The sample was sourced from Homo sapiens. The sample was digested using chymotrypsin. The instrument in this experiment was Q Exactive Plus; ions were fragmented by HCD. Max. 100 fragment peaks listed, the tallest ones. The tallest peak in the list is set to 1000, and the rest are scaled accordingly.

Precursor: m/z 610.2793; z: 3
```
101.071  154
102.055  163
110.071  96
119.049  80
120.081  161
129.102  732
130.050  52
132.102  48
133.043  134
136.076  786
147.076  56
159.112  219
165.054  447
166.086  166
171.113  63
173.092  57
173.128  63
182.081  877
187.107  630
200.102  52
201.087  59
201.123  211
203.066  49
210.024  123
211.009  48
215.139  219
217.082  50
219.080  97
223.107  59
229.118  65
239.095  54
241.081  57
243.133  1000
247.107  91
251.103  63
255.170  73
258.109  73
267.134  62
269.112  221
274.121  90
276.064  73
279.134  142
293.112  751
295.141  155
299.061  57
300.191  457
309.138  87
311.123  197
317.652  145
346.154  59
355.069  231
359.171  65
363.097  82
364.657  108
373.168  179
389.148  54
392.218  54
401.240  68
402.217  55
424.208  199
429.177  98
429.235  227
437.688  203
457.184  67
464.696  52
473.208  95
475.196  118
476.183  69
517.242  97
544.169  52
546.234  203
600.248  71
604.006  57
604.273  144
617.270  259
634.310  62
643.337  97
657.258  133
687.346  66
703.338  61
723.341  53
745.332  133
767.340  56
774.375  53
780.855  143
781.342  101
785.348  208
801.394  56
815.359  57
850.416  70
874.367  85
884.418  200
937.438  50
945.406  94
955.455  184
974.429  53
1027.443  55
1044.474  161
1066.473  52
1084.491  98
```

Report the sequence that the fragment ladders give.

The precursor's neutral mass is 1827.816 Da, given m/z 610.2793 and charge 3+.

Starting from water plus a proton (19.018), the y series reads from the C-terminus:
y1 182.081: +163.063 = Y
y2 269.112: +87.031 = S
y4 544.169: +275.057 = tentatively C(+57.02) + D, order unknown
y5 657.258: +113.089 = L/I
y6 785.348: +128.090 = K
y7 884.418: +99.070 = V
y8 955.455: +71.037 = A
y9 1084.491: +129.036 = E
From the last y ion to the whole peptide (MH+): 744.33 = unidentified residues

Here is the b series, read from the N-terminus and starting from a proton (1.007):
b ion 346.154: +345.147 = unidentified residues
b ion 475.196: +129.042 = E
b ion 546.234: +71.038 = A
b ion 617.270: +71.036 = A
b ion 745.332: +128.062 = Q
b ion 874.367: +129.035 = E
b ion 945.406: +71.039 = A
b ion 1044.474: +99.068 = V

Together the steps give <345.147>EAAQEAVKL<275.057>SY, with each open stretch written as its mass. L = Leu or Ile.

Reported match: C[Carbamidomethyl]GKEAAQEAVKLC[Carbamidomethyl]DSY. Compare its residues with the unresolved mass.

C[Carbamidomethyl]GK accounts for the 345.147 gap (calc. 345.147).
C[Carbamidomethyl]D accounts for the 275.057 gap (calc. 275.058).
The peptide's calculated mass is 1827.813 Da.

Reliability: 99%
Fragment annotation: y1 (182.081) | immonium Y (136.076) | b6 (617.270) | y2 (269.112) | y6 (785.348) | b8 2+ (437.688) | b5 (546.234) | y7 (884.418) | y8 (955.455) | b7 2+ (373.168) | immonium E (102.055) | b10 (1044.474) | immonium Q (101.071) | p-H2O 3+ (604.273) | b14 2+ (780.855) | a1 (133.043) | y5 (657.258) | b7 (745.332) | b4 (475.196) | b7-NH3 2+ (364.657) | y9 (1084.491) | b8-NH3 2+ (429.177) | internal-KLC[Carbamidomethyl]D (517.242) | b12 2+ (643.337) | b9 2+ (473.208) | b9 (945.406) | b6 2+ (309.138) | b8 (874.367) | internal-C[Carbamidomethyl]DS (363.097) | b6-NH3 (600.248) | internal-LC[Carbamidomethyl]DS (476.183) | b4-H2O (457.184) | y2-H2O (251.103) | b3 (346.154) | b15-H2O 2+ (815.359) | y6-H2O (767.340) | b10-NH3 (1027.443) | internal-KLC[Carbamidomethyl] (402.217) | internal-LC[Carbamidomethyl]D (389.148) | b13 2+ (723.341) | b9-NH3 2+ (464.696) | y4 (544.169) | y9-H2O (1066.473) | y8-H2O (937.438)